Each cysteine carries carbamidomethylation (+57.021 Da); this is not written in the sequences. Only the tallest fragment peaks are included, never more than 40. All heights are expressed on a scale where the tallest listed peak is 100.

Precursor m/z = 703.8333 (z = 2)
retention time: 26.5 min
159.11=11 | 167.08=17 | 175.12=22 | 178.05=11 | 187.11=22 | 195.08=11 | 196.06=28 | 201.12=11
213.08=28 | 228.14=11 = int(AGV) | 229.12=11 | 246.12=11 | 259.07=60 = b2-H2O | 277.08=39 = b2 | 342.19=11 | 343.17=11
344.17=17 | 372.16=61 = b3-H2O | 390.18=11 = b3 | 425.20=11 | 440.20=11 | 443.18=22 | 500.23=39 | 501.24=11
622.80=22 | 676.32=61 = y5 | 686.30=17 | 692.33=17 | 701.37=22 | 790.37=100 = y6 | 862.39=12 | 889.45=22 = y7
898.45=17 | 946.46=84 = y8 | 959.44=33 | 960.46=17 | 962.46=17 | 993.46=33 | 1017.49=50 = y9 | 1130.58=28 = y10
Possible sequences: {"EM(+15.99)LAGVNPCMIR": 0.99}
PTMs: oxidation on M2 | Monoisotopic mass: 1405.6516 Da | Mass error: +0.3 ppm | Share of listed intensity explained: 50% | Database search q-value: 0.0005 | Precursor neutral mass: 1405.652 Da | Residues whose order the peaks leave open: E1-M2, P8-R12

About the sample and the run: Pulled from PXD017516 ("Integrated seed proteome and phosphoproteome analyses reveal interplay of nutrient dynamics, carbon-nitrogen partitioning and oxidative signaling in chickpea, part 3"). Sample origin: Cicer arietinum. The sample: material: seed; extract: TiO2 phosphopeptide enrichment. Proteins were cut into peptides with trypsin. Analysis was carried out on TripleTOF 6600.